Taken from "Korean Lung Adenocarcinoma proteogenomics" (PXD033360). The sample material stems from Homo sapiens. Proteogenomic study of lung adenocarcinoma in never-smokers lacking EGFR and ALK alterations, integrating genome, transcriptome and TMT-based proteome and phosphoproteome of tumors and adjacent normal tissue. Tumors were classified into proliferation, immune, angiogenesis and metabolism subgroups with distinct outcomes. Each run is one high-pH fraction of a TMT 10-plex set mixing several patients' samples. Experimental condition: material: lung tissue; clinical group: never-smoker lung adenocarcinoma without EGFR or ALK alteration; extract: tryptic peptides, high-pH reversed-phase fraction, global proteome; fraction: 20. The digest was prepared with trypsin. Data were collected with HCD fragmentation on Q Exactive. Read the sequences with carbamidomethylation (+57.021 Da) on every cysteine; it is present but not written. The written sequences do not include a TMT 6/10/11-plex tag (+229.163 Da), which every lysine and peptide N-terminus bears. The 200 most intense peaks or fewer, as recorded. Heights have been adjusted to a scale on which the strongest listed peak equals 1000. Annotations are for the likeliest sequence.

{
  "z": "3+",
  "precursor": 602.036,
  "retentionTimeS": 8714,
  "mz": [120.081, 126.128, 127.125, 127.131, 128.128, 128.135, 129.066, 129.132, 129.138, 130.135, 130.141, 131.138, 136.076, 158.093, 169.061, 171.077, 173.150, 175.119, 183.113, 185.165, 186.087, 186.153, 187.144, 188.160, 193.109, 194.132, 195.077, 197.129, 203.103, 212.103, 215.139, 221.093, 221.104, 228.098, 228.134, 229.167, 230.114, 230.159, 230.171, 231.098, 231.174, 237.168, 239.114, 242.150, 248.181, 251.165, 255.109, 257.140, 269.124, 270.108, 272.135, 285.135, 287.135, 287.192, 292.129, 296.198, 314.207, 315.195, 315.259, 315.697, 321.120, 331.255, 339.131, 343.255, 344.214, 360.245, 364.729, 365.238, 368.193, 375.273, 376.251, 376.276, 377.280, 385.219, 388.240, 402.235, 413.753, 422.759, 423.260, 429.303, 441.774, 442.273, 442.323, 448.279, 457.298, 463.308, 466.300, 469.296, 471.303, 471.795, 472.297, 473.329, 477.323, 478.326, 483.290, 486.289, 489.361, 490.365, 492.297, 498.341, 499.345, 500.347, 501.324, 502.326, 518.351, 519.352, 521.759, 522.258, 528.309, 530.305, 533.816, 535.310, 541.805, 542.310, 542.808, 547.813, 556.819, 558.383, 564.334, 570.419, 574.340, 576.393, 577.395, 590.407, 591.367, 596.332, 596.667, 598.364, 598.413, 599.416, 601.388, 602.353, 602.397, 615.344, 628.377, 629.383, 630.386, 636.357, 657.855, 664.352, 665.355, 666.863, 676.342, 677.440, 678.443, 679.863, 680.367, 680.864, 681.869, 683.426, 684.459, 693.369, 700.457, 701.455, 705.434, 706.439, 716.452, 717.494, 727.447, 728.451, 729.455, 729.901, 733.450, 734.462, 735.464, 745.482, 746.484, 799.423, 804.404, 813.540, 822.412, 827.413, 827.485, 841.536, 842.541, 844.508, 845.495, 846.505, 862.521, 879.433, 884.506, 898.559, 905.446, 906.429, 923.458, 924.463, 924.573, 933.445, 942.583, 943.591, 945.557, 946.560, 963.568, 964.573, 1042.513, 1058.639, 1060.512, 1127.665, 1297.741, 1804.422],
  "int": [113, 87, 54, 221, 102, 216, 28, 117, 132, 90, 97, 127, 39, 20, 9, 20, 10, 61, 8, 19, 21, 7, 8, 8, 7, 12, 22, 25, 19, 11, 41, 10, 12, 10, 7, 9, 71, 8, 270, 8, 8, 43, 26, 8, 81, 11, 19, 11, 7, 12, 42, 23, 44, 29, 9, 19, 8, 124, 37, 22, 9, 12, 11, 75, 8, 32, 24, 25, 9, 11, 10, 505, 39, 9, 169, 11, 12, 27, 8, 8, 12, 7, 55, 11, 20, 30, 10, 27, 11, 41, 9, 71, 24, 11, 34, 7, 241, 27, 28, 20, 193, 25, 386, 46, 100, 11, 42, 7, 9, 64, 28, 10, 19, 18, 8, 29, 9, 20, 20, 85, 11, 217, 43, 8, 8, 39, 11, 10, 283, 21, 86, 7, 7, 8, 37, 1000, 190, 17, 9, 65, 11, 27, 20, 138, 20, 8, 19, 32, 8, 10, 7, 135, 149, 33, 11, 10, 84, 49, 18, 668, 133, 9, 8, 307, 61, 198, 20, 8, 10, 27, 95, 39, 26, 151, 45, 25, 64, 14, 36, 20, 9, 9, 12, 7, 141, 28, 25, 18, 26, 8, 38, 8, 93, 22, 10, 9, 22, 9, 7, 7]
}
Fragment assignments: 376.276 [y1], 489.361 [y2], 576.393 [y3], 677.440 [y4], 734.462 [y5], 862.521 [y6], 963.568 [y7], 287.192 [b1], 388.240 [b2], 501.324 [b3], 629.383 [b4], 728.451 [b5], 841.536 [b6], 942.583 [b7], 1127.665 [b9], 558.383 [y3-18], 716.452 [y5-18], 844.508 [y6-18], 845.495 [y6-17], 422.759 [y6-18^2+], 945.557 [y7-18], 1058.639 [y8-18], 924.573 [b7-18], 1297.741 [b11-18], 360.245 [a2], 473.329 [a3], 601.388 [a4], 700.457 [a5], 813.540 [a6], 158.093 [QG-28 internal], 186.087 [QG internal], 187.144 [TI-28 internal], 197.129 [TI-18 internal], 212.103 [TQ-18 internal], 215.139 [TI internal], 228.134 [QV internal], 230.114 [TQ internal], 242.150 [IQ internal], 269.124 [TQG-18 internal], 287.135 [TQG internal], 296.198 [VIT-18 internal], 314.207 [VIT internal], 230.171 [cleaved tag], 126.128 [reporter], 127.125 [reporter], 127.131 [reporter], 128.128 [reporter], 128.135 [reporter], 129.132 [reporter], 129.138 [reporter], 130.135 [reporter], 130.141 [reporter], 131.138 [reporter], 231.174 [cleaved tag isotope], 377.280 [y1 isotope], 423.260 [y6-18^2+ isotope], 490.365 [y2 isotope], 502.326 [b3 isotope], 577.395 [y3 isotope], 602.397 [a4 isotope], 630.386 [b4 isotope], 678.443 [y4 isotope], 701.455 [a5 isotope], 729.455 [b5 isotope], 735.464 [y5 isotope], 842.541 [b6 isotope], 846.505 [y6-17 isotope], 943.591 [b7 isotope], 946.560 [y7-18 isotope], 964.573 [y7 isotope]
Candidates, best first:
1) GTIQVITQGTSLK (very high)
Modifications: only the fixed ones; Monoisotopic mass: 1803.0871 Da; Matched intensity: 66%; Bonds covered: 12 of 12; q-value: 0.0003; Source protein: D-3-phosphoglycerate dehydrogenase (PHGDH, O43175); Location: 352-364; Measured neutral mass: 1803.086 Da; Order taken from the database: none